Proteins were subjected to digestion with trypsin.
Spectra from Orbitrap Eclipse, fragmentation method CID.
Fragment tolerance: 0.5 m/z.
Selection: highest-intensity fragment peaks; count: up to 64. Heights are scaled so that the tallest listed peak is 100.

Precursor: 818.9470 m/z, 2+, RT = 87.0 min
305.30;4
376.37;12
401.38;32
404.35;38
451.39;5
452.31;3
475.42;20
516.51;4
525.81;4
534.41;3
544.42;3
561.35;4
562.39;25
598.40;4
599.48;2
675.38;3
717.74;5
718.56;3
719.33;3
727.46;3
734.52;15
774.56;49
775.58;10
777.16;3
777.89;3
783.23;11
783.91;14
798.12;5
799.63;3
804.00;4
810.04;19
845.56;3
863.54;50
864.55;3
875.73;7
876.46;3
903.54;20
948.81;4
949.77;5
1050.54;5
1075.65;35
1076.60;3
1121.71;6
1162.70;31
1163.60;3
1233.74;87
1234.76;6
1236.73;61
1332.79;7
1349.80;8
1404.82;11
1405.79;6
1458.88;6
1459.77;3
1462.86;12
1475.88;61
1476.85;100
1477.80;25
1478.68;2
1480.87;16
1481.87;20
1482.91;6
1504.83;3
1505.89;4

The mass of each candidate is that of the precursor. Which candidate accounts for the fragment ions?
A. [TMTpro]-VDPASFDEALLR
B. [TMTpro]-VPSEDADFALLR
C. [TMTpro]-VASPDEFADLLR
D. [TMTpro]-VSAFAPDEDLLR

[TMTpro]-VASPDEFADLLR, candidate C.

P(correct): 99%
Explained peaks:
y(3) +LLR	401.38
y(4) +D	516.51
y(6) +FA	734.52
y(7) +E	863.54
y(9) +PD	1075.65
y(10) +S	1162.70
y(11) +A	1233.74
b(1) +[TMTpro]-V	404.35
b(2) +A	475.42
b(3) +S	562.39
b(5) +PD	774.56
b(6) +E	903.54
b(7) +F	1050.54
b(8) +A	1121.71
b(9) +D	1236.73
b(10) +L	1349.80
b(11) +L	1462.86
y(7)-H2O	845.56
b(3)-H2O	544.42
b(10)-NH3	1332.79
a(1)	376.37
a(3)	534.41
precursor-H2O++	810.04
b(5) iso1	775.58
y(7) iso1	864.55
y(9) iso1	1076.60
y(10) iso1	1163.60
y(11) iso1	1234.76